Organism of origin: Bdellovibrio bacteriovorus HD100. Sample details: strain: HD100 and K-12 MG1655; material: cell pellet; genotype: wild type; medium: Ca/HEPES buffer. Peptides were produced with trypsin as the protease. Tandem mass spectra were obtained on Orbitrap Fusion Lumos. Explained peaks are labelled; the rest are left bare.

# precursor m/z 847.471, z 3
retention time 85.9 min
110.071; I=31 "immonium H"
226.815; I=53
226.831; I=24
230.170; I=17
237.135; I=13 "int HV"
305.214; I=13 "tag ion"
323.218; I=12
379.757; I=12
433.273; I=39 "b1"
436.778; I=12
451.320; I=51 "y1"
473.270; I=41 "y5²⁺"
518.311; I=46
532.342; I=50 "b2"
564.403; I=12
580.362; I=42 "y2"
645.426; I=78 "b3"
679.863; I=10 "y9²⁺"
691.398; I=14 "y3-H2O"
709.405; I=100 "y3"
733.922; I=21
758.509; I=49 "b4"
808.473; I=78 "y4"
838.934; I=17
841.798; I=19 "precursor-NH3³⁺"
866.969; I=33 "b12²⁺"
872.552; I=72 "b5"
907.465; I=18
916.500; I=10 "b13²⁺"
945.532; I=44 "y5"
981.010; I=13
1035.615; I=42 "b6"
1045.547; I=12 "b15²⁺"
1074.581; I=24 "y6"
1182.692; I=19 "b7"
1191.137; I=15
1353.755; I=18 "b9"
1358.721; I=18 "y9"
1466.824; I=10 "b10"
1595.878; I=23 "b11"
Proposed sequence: [TMTpro]-QVLLNYFGNLEHVEEK[TMTpro] (confidence 99%)
Monoisotopic mass: 2539.3932 Da
Backbone bonds with an ion: 14 of 15
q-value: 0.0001
Precursor neutral mass: 2539.391 Da